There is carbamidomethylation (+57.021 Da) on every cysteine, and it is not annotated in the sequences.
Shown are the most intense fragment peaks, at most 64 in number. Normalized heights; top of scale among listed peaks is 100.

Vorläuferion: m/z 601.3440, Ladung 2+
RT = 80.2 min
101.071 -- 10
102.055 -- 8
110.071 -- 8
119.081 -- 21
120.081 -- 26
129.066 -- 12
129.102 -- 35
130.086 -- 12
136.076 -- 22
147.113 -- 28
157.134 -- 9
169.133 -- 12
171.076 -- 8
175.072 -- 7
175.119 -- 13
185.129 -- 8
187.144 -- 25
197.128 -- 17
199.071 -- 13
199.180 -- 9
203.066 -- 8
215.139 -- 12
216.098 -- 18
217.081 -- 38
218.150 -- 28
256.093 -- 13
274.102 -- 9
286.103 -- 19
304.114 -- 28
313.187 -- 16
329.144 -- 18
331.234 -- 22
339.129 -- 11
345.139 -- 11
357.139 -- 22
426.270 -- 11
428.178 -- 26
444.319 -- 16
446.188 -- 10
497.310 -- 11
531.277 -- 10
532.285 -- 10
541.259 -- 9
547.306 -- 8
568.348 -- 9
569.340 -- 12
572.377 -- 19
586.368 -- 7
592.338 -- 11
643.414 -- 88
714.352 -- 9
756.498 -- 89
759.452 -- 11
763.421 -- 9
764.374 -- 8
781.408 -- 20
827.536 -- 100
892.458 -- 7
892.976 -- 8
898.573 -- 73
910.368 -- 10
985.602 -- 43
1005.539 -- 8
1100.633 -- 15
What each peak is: y1 = 147.113, y2 = 218.150, y3 = 331.234, y4 = 444.319, y5 = 572.377, y6 = 643.414, y7 = 756.498, y8 = 827.536, y9 = 898.573, y10 = 985.602, y11 = 1100.633, b2 = 217.081, b3 = 304.114, b5 = 446.188, y1-H2O = 129.102, y1-NH3 = 130.086, b2-H2O = 199.071, b3-H2O = 286.103, b4-H2O = 357.139, b5-H2O = 428.178, b6-H2O = 541.259, parent-H2O^2 = 592.338, internal AL-CO = 157.134, internal N(deam)S-CO = 175.072, internal AL = 185.129, internal N(deam)S = 203.066, internal N(deam)SA-H2O = 256.093, internal N(deam)SA = 274.102, internal LAQ = 313.187, internal N(deam)SAA = 345.139, internal LAQI = 426.270, immonium Q = 101.071
Potential peptides:
1. TN(deam)SAALAQILAK (99%)
Precursor mass error: +1.7 ppm; Share of listed intensity explained: 68%

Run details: Protein digestion was performed with trypsin. Peptides were fragmented with HCD and the spectra were recorded on Orbitrap Exploris 480.